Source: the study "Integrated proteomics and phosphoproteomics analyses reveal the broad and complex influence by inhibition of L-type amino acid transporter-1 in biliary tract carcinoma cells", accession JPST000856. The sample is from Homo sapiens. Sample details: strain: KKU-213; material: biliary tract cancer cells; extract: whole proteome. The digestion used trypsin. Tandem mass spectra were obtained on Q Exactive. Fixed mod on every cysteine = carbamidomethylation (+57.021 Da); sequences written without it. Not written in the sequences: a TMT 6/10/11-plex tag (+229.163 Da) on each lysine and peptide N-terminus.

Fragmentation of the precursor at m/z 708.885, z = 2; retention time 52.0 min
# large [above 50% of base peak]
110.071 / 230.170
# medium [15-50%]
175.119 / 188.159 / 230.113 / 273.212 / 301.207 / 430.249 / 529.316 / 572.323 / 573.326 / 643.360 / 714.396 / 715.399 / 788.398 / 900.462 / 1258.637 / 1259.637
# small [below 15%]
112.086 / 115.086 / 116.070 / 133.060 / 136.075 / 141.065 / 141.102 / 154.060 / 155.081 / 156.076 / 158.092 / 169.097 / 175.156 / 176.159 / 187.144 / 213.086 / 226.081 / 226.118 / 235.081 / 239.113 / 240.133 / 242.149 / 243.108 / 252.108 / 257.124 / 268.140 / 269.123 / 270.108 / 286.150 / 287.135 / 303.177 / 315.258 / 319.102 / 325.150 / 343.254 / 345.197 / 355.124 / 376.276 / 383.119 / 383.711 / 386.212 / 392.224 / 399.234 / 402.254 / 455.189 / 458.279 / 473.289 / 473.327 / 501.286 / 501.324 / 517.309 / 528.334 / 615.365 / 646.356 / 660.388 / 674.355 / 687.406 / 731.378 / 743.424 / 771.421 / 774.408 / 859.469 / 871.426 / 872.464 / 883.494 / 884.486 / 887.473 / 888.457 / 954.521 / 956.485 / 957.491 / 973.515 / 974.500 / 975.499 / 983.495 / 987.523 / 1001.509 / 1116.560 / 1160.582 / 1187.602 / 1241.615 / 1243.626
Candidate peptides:
1) AEVNQETIQR | very strong
PTMs: only the fixed ones
Monoisotopic mass: 1415.7571 Da
Backbone bonds with an ion: 9 of 9
From protein: SS18-like protein 2 (SS18L2, Q9UHA2)
Residues: 14-23
Taxon: Homo sapiens
Observed mass: 1415.755 Da
Order taken from the database: none
Ion assignments: [(175.119, "y1"), (303.177, "y2"), (517.309, "y4"), (646.356, "y5"), (774.408, "y6"), (888.457, "y7"), (987.523, "y8"), (1116.560, "y9"), (301.207, "b1"), (430.249, "b2"), (529.316, "b3"), (643.360, "b4"), (771.421, "b5"), (900.462, "b6"), (1001.509, "b7"), (158.092, "y1-NH3"), (286.150, "y2-NH3"), (399.234, "y3-NH3"), (871.426, "y7-NH3"), (983.495, "b7-H2O"), (273.212, "a1"), (402.254, "a2"), (501.324, "a3"), (615.365, "a4"), (743.424, "a5"), (872.464, "a6"), (973.515, "a7"), (112.086, "Imm-R-NH3"), (230.170, "whole tag")]